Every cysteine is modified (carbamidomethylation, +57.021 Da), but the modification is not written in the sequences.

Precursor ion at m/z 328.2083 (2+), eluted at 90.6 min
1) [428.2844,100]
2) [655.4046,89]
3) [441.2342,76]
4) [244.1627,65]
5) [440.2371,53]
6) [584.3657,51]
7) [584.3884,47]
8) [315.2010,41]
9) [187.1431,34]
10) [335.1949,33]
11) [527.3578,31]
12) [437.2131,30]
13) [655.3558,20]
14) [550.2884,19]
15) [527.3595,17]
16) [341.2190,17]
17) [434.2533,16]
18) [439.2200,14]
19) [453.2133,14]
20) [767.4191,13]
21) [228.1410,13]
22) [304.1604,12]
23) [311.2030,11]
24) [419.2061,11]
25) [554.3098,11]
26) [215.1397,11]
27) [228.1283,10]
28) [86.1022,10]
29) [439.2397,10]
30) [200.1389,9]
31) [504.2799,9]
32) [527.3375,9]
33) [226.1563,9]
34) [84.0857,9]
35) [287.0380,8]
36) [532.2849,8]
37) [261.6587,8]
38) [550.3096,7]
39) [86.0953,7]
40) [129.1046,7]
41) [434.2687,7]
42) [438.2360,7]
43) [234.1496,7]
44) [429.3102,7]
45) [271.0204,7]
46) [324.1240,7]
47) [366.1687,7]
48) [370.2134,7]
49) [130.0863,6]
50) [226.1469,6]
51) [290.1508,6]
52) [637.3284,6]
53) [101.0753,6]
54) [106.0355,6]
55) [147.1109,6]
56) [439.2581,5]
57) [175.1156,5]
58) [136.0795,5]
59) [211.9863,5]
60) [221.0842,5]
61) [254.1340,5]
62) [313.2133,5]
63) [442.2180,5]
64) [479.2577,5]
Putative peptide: AGVLAPK
How sure: 99%
Molecular formula: C30H54N8O8
Error: -6.7 ppm
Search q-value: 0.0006
Neutral mass: 654.402 Da
Explained peaks: 428.2844 (y4) | 244.1627 (y2) | 584.3657 (y6) | 315.2010 (y3) | 527.3578 (y5) | 341.2190 (b4) | 200.1389 (a3) | 86.0953 (imm. L/I) | 130.0863 (y1-NH3) | 147.1109 (y1)

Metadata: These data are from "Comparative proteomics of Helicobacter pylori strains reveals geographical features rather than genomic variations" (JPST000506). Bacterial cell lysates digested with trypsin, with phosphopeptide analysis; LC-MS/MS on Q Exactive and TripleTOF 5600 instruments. Recorded for this sample: organism: Helicobacter pylori. Protease: trypsin.